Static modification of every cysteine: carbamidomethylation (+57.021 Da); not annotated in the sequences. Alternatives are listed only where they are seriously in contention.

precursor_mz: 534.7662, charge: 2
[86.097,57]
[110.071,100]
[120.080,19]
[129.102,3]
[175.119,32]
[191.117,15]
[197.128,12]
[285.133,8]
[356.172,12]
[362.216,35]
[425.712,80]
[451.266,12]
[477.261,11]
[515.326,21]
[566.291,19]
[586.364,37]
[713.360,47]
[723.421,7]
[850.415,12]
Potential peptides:
- AFHFDLYR 99%
Formula: C52H69N13O12
Matched intensity: 76%
Source protein: tRNA threonylcarbamoyladenosine biosynthesis protein TsaE (tsaE, Q88DC9)
Interpreted peaks: immonium H at 110.071, y6++ at 425.712, immonium L/I at 86.097, y5 at 713.360, y1 at 175.119, immonium F at 120.080, y4 at 566.291, a2 at 191.117, b3 at 356.172, y6 at 850.415, y3 at 451.266, int(FH) at 285.133

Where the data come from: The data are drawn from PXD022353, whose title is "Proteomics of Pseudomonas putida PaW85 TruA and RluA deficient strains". The biological source of the sample is Pseudomonas putida KT2440. Experimental condition: strain: PaW85 (KT2440 isogenic); material: whole cells; genotype: rluA deletion; medium: M9 glucose + casamino acids; time: mid-log phase. Proteins were cut into peptides with trypsin. Acquisition instrument: LTQ Orbitrap XL.